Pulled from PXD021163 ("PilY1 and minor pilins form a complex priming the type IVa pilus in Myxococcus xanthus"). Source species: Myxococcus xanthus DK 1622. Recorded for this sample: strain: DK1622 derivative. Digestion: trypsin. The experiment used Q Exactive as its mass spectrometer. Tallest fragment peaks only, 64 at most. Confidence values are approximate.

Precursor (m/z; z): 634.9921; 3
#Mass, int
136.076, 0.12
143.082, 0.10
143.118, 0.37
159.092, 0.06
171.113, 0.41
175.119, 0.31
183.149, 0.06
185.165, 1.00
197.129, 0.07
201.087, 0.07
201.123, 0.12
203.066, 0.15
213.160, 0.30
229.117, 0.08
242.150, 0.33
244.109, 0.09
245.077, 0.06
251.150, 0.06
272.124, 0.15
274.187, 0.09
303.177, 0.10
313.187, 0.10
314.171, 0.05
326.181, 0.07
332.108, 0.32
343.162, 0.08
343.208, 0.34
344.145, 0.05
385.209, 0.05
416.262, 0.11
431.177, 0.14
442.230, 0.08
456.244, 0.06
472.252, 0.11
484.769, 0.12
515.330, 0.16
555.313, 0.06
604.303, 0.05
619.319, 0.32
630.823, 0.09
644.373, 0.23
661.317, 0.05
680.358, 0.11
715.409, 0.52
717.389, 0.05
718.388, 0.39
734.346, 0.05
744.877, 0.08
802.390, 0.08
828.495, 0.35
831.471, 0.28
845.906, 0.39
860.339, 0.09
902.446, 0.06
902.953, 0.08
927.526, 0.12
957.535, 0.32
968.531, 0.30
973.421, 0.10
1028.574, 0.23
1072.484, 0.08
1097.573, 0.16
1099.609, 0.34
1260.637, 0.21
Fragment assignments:
175.119 y1 +R
343.208 y3 +PA
472.252 y4 +E
619.319 y5 +F
718.388 y6 +V
831.471 y7 +L
968.531 y8 +H
484.769 y8(2+)
1097.573 y9 +E
1260.637 y10 +Y
630.823 y10(2+)
680.358 y11(2+) +V
744.877 y12(2+) +E
802.390 y13(2+) +D
845.906 y14(2+) +S
902.446 y15(2+) +L
213.160 b2 +VL
1072.484 b9
326.181 y3-17
185.165 a2
201.123 int(LS)
203.066 int(SD)
229.117 int(EV)
245.077 int(DE)
251.150 int(HL)
332.108 int(SDE)
344.145 int(DEV)
431.177 int(SDEV)
136.076 Y immonium
902.953 y15(2+) M+1
Best hit: VLSDEVYEHLVFEPAR
Estimated confidence: 50%
Other contenders: VLSDEVYEHIVFEPAR (50%)
Measured neutral mass: 1901.954 Da